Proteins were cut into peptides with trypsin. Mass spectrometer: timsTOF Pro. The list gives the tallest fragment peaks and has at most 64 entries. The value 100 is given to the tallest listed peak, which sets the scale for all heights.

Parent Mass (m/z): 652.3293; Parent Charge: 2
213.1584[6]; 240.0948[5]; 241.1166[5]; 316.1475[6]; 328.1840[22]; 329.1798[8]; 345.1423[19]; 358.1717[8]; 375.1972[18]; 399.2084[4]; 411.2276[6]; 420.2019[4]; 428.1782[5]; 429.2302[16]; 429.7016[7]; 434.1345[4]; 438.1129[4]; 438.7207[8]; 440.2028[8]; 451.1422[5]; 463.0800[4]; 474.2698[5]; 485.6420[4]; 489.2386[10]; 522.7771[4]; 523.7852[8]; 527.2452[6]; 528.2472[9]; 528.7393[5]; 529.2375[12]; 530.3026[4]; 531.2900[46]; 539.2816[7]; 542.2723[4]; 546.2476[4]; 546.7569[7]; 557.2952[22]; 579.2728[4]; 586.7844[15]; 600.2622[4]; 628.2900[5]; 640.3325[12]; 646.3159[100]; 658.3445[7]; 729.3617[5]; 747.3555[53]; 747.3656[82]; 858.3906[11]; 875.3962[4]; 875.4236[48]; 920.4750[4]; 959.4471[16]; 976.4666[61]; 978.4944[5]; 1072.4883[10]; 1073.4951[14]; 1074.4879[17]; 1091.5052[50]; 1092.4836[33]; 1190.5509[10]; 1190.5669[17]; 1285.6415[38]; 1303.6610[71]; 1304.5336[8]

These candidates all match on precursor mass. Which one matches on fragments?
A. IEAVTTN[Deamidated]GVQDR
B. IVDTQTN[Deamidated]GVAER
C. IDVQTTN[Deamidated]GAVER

Candidate B, IVDTQTN[Deamidated]GVAER. b and y ions that find a matching peak: 1 for A, 15 for B and 9 for C.

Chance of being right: 0.99
Fragment ions:
646.3159 y6
747.3656 y7
976.4666 y9
1091.5052 y10
875.4236 y8
531.2900 y5
557.2952 b5
328.1840 b3
345.1423 int. DTQ
375.1972 y3
1190.5669 y11
1074.4879 y10-NH3
429.2302 b4
959.4471 y9-NH3
586.7844 y11-H2O^2
1073.4951 y10-H2O
640.3325 b6-H2O
858.3906 y8-NH3
358.1717 y3-NH3
429.7016 y8-NH3^2
539.2816 b5-H2O
658.3445 b6
411.2276 b4-H2O
213.1584 b2
474.2698 y4
729.3617 y7-H2O
546.2476 y10^2